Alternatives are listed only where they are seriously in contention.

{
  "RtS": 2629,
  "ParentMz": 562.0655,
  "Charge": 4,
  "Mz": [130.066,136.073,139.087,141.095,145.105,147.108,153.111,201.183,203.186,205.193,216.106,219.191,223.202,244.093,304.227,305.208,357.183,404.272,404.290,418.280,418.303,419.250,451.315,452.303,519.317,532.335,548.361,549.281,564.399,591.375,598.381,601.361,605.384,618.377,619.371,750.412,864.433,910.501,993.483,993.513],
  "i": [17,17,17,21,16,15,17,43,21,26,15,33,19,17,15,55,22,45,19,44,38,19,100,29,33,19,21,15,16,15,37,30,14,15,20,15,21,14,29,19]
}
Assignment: (itraq8)-VQSMNEIVQSNLFK(itraq8)
Estimated confidence: 90%
Formula: C85[13C]14H165N25[15N]2O29S
Error: -3.1 ppm
Bond coverage: 8 of 13
Protein match: Dedicator of cytokinesis 2 (DOCK2, A0ABI7Z8K3)
Position in protein: 836-849
Observed mass: 2244.233 Da
Ion assignments: y1+ at 451.315; whole tag at 305.208; b1+ at 404.272; y2+ at 598.381; b3-H2O+ at 601.361; b6+ at 993.483; b5+ at 864.433; b3+ at 619.371; b2+ at 532.335; b4+ at 750.412; y8-NH3++ at 618.377; a3+ at 591.375

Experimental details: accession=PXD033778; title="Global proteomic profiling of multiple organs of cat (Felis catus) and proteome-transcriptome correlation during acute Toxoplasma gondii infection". The sample is from Felis catus. Sample details: time: 7 days post-infection. Enzyme used for proteolysis: trypsin. Acquisition was done on TripleTOF 5600.